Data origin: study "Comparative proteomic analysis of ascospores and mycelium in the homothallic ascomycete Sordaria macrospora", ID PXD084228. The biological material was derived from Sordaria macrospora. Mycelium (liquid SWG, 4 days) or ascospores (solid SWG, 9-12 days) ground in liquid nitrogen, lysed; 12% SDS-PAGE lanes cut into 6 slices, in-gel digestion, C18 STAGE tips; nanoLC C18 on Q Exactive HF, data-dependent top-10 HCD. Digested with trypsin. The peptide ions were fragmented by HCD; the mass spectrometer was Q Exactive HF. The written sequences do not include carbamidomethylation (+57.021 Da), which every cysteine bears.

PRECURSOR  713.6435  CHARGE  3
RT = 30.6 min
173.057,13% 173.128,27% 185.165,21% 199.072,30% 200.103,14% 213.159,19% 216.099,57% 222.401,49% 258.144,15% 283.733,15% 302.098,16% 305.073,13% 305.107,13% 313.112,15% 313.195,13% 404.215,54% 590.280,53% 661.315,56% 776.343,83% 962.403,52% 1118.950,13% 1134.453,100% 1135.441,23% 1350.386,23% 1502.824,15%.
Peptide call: NTDFSVAGAAAGDGEDAGEGAEK
Probability correct: 0.90
Could also be: none
Chemical formula: C86H131N25O39; Calculated mass: 2137.9036 Da; Mass error: +2.4 ppm; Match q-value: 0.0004; Protein's organism: Sordaria macrospora; Order taken from the database: N1-T2, D3-A11, G12-D13, G14-E15, G18-E19, G20-K23
Marked peaks:
173.057,13%[internal-GD] 173.128,27%[?] 185.165,21%[?] 199.072,30%[b2-NH3] 200.103,14%[internal-AGA] 213.159,19%[?] 216.099,57%[b2] 222.401,49%[?] 258.144,15%[y2-H2O] 283.733,15%[?] 302.098,16%[internal-DGE] 305.073,13%[?] 305.107,13%[?] 313.112,15%[b3-H2O] 313.195,13%[?] 404.215,54%[y4] 590.280,53%[y6] 661.315,56%[y7] 776.343,83%[y8] 962.403,52%[y10] 1118.950,13%[?] 1134.453,100%[y12] 1135.441,23%[?] 1350.386,23%[?] 1502.824,15%[?].